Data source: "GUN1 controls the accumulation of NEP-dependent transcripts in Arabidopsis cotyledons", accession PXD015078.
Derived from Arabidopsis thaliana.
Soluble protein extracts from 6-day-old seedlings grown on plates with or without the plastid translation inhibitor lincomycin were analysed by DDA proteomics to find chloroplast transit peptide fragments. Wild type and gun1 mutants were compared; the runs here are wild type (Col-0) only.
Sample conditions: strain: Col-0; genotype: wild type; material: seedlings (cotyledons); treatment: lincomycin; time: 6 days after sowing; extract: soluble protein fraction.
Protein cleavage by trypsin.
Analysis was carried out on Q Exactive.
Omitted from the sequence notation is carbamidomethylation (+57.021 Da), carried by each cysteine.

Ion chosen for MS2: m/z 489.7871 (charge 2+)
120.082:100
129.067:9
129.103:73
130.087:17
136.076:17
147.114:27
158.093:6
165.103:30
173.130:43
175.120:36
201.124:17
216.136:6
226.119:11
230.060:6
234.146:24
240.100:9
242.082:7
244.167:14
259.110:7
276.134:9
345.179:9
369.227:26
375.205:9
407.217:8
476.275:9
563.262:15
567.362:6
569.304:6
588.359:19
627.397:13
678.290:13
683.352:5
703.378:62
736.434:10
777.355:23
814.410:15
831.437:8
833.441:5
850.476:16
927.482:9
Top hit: KNFLLESK
Probability: 0.99
Mass error: +5.2 ppm
Cleavages seen: 5 of 7
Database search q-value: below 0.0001
Measured neutral mass: 977.560 Da
Order not fixed by the main ion series: F3-L4, L5-E6
Annotated peaks: 120.082 (imm F); 129.103 (y1-H2O); 130.087 (y1-NH3); 147.114 (y1); 216.136 (y2-H2O); 226.119 (b2-NH3); 234.146 (y2); 345.179 (y3-H2O); 375.205 (internal-NFL); 476.275 (y4); 736.434 (y6); 833.441 (y7-NH3); 850.476 (y7)